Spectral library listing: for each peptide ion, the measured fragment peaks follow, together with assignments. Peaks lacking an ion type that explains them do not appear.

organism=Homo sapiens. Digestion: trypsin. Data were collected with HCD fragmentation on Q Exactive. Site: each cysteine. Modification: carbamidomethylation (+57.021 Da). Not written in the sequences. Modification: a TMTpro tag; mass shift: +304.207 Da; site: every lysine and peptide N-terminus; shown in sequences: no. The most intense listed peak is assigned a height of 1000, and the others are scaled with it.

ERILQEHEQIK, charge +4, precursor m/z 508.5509
101.071 [180](immonium Q) 102.055 [211](immonium E) 110.071 [654](immonium H)
214.154 [34](int. LQ-CO) 239.112 [17](int. EH-CO) 240.097 [104](int. QE-H2O)
242.148 [15](int. LQ) 249.097 [27](int. EH-H2O) 258.107 [64](int. QE)
267.108 [41](int. EH) 295.682 [21](b2(2+)) 305.214 [95](intact tag)
404.232 [12](b7(3+)) 434.256 [26](b1) 434.293 [14](y1-NH3)
451.319 [1000](y1) 489.933 [16](b9(3+)) 537.316 [52](b6(2+))
564.403 [380](y2) 573.330 [14](b2-NH3) 605.845 [61](b7(2+))
670.366 [43](b8(2+)) 674.450 [13](y3-H2O) 686.414 [22](b3-NH3)
692.462 [81](y3) 734.396 [18](b9(2+)) 803.490 [11](y4-H2O)
821.503 [33](y4) 1073.624 [28](b6)
Conf.: 0.99

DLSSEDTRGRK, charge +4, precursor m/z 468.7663
102.055 [148](immonium E) 305.214 [1000](intact tag) 420.241 [954](b1)
451.318 [194](y1) 533.325 [344](b2) 602.346 [129](b3-H2O)
620.357 [97](b3) 689.378 [95](b4-H2O) 836.429 [95](b5)
951.459 [304](b6) 1252.696 [113](y8)
Conf.: 0.99